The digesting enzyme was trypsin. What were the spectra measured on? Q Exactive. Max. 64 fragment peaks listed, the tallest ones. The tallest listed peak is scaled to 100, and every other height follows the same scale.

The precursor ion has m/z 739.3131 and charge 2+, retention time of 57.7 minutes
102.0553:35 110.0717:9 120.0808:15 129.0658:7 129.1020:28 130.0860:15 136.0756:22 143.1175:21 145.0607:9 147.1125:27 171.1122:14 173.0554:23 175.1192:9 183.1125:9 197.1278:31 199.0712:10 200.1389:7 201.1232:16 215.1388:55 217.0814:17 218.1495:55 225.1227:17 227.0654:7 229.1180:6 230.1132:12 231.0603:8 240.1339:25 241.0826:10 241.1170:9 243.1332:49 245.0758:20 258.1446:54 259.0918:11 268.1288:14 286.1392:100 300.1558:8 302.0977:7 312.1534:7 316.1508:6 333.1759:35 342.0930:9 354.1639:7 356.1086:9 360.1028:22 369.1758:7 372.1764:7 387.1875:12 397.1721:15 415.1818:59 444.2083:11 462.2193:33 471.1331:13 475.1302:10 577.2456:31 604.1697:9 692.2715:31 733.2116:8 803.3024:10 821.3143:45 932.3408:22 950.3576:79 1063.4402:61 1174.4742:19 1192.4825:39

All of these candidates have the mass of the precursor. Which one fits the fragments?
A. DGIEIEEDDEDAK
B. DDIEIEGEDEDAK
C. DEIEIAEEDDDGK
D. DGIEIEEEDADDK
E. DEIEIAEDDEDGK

Answer A: DGIEIEEDDEDAK. Count of matched b and y ions: 13 for A, 6 for B, 2 for C, 9 for D and 2 for E.

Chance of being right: 0.99
Peak assignments:
m/z 147.1125: y1
m/z 218.1495: y2
m/z 333.1759: y3
m/z 462.2193: y4
m/z 577.2456: y5
m/z 692.2715: y6
m/z 821.3143: y7
m/z 950.3576: y8
m/z 1063.4402: y9
m/z 1192.4825: y10
m/z 173.0554: b2
m/z 286.1392: b3
m/z 415.1818: b4
m/z 129.1020: y1-H2O
m/z 130.0860: y1-NH3
m/z 200.1389: y2-H2O
m/z 201.1232: y2-NH3
m/z 316.1508: y3-NH3
m/z 444.2083: y4-H2O
m/z 803.3024: y7-H2O
m/z 932.3408: y8-H2O
m/z 1174.4742: y10-H2O
m/z 268.1288: b3-H2O
m/z 397.1721: b4-H2O
m/z 145.0607: a2
m/z 258.1446: a3
m/z 387.1875: a4
m/z 143.1175: int. GI-CO
m/z 171.1122: int. GI
m/z 215.1388: int. IE-CO
m/z 217.0814: int. ED-CO
m/z 225.1227: int. IE-H2O
m/z 227.0654: int. ED-H2O
m/z 231.0603: int. DD
m/z 241.0826: int. EE-H2O
m/z 243.1332: int. IE
m/z 245.0758: int. ED
m/z 259.0918: int. EE
m/z 300.1558: int. GIE
m/z 342.0930: int. EDD-H2O
m/z 354.1639: int. EIE-H2O
m/z 360.1028: int. EDD
m/z 372.1764: int. EIE
m/z 475.1302: int. DDED
m/z 102.0553: imm(E)